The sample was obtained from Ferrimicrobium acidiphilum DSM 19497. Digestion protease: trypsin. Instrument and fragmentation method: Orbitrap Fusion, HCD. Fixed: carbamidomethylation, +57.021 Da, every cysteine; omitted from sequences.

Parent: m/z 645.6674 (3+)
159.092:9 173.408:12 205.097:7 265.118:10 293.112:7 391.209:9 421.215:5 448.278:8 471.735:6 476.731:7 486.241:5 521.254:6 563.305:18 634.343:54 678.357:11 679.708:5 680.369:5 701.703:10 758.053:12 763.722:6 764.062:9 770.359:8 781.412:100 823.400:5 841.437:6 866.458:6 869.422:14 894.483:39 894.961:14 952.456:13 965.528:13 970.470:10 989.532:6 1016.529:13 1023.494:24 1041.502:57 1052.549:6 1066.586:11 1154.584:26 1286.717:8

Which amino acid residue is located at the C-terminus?
The residue is lysine (K).

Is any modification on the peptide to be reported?
Nope.

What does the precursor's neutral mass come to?
The calculation (m/z − 1.00728) × 3 returns 1933.980 Da.

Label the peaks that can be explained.
b2 205.097
y7^2 391.209
y4 448.278
b9-H2O^2 476.731
b10^2 521.254
y5 563.305
y6 634.343
b7 770.359
y7 781.412
b8 869.422
y8 894.483
b9-H2O 952.456
y9 965.528
b9 970.470
b10-H2O 1023.494
b10 1041.502
y10 1066.586
b11 1154.584

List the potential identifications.
1) FGAELHDVTAIFADTTVK (confidence 99%)

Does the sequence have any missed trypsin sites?
It has none.